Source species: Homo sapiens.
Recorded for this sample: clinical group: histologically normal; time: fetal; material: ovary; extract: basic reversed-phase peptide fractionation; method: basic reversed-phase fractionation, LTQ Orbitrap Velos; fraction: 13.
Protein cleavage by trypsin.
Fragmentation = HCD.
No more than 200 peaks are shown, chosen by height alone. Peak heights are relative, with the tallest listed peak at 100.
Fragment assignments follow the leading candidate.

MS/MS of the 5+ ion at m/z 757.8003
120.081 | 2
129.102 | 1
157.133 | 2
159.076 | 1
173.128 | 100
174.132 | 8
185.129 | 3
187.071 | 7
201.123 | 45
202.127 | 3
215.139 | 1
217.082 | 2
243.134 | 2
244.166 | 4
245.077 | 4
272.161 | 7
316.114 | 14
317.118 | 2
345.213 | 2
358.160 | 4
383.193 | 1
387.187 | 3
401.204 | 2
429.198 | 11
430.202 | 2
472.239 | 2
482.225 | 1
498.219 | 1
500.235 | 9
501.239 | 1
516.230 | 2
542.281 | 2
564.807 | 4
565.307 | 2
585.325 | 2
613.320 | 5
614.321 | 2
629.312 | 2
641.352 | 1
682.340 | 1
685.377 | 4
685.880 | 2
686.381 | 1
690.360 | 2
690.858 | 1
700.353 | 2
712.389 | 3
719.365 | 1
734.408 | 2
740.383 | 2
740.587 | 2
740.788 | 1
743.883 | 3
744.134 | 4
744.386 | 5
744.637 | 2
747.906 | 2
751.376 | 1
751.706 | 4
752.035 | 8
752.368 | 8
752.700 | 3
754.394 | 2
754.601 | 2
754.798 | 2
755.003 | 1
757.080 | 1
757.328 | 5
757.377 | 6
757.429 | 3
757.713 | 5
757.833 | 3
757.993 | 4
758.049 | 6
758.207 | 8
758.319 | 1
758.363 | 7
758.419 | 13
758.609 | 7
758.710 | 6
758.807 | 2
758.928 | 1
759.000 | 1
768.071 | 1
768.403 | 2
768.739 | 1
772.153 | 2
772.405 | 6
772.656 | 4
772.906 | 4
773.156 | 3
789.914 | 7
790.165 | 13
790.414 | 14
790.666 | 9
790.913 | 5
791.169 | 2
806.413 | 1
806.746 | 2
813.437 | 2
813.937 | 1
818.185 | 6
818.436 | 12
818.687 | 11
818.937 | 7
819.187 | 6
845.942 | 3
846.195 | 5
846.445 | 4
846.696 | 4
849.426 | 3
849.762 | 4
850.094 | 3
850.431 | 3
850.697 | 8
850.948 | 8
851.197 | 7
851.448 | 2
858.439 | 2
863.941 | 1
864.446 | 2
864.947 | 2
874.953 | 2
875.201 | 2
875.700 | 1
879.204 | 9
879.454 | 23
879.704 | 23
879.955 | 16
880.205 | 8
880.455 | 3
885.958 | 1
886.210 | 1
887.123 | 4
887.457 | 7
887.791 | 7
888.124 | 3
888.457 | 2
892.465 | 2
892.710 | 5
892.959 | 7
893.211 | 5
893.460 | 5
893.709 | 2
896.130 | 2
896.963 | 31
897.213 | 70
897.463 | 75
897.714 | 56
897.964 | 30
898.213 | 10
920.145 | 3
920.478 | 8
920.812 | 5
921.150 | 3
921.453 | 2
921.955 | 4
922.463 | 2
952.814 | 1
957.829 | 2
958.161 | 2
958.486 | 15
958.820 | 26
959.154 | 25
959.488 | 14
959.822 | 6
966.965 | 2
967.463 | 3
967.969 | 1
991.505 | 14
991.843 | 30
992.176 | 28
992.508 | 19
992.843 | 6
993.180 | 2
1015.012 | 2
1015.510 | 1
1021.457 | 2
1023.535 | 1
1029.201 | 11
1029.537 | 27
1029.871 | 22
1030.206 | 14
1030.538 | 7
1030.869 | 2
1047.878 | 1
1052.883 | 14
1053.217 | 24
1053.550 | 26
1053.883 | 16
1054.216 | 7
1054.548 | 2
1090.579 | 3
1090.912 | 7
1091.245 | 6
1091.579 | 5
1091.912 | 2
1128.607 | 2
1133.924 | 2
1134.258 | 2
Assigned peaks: 120.081 -> imm F; 129.102 -> y1-H2O; 173.128 -> a2; 174.132 -> a2 M+1; 201.123 -> b2; 202.127 -> b2 M+1; 244.166 -> y2; 272.161 -> b3; 316.114 -> int ADE; 317.118 -> int ADE M+1; 345.213 -> y3; 358.160 -> int DEL; 387.187 -> b4; 429.198 -> int LADE; 430.202 -> int LADE M+1; 498.219 -> b5-H2O; 516.230 -> b5; 564.807 -> y10^2; 565.307 -> y10^2 M+1; 629.312 -> b6; 682.340 -> b7-H2O; 685.377 -> y12^2; 685.880 -> y12^2 M+1; 686.381 -> y12^2 M+2; 700.353 -> b7; 734.408 -> y6; 740.383 -> y33^5; 740.587 -> y33^5 M+1; 740.788 -> y33^5 M+2; 754.394 -> parent-NH3^5; 754.601 -> parent-NH3^5 M+1; 754.798 -> parent-NH3^5 M+2; 755.003 -> parent-NH3^5 M+3; 768.071 -> y20^3; 768.403 -> y20^3 M+1; 768.739 -> y20^3 M+2; 813.437 -> b8; 849.426 -> y22^3; 849.762 -> y22^3 M+1; 850.094 -> y22^3 M+2; 850.431 -> y22^3 M+3; 887.123 -> y23^3; 887.457 -> y23^3 M+1; 887.791 -> y23^3 M+2; 888.124 -> y23^3 M+3; 920.145 -> y24^3; 920.478 -> y24^3 M+1; 920.812 -> y24^3 M+2; 921.150 -> y24^3 M+3; 958.486 -> y25^3; 958.820 -> y25^3 M+1; 959.154 -> y25^3 M+2; 959.488 -> y25^3 M+3; 966.965 -> y17^2; 967.463 -> y17^2 M+1; 967.969 -> y17^2 M+2; 991.505 -> y26^3; 991.843 -> y26^3 M+1; 992.176 -> y26^3 M+2; 992.508 -> y26^3 M+3; 1029.201 -> y27^3; 1029.537 -> y27^3 M+1; 1029.871 -> y27^3 M+2; 1030.206 -> y27^3 M+3; 1052.883 -> y28^3; 1053.217 -> y28^3 M+1; 1053.550 -> y28^3 M+2; 1053.883 -> y28^3 M+3; 1090.579 -> y29^3; 1090.912 -> y29^3 M+1; 1091.245 -> y29^3 M+2; 1091.579 -> y29^3 M+3; 1128.607 -> y10
Peptide: SLADELALVDVLEDKLKGEMMDLQHGSLFLQ[Deamidated]TPK
Estimated confidence: 99%
Elemental formula: C167H274N40O55S2; Error: +8.9 ppm; Explained intensity: 45%; From protein: L-lactate dehydrogenase B chain (LDHB, P07195); Observed mass: 3783.965 Da